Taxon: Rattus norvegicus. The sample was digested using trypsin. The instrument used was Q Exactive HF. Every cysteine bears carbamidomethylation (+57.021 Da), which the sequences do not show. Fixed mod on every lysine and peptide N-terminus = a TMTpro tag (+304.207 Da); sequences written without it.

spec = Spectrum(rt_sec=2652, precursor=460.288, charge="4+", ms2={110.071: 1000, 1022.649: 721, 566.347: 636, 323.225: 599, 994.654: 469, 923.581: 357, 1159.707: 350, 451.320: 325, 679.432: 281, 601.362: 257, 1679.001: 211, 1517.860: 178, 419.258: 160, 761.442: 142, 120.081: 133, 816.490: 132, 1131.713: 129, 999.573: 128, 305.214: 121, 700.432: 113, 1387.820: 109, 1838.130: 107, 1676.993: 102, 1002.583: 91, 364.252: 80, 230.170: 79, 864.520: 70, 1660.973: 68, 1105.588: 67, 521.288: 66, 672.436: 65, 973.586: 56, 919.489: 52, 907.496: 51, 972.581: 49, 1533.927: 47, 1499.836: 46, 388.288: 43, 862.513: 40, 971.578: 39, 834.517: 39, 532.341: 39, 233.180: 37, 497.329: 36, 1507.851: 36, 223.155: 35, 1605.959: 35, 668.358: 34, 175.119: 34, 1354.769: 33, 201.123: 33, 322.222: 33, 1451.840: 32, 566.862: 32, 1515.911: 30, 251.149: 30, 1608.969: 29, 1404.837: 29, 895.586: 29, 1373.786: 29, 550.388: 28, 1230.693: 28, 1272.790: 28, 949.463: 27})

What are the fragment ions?
y1 +K (451.320), y2 +D (566.347), y3 +L (679.432), y4 +H (816.490), b4 (1022.649), b5 +H (1159.707), b6 +L (1272.790), b7 +D (1387.820), a4 (994.654), a5 (1131.713), prec (1838.130), internal HL-28 (223.155), internal HL (251.149), imm H (110.071), whole tag (305.214)

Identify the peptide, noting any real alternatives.
AKVDHLDK
Confidence: 0.95
Also possible: none

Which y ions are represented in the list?
y1, y2, y3 and y4.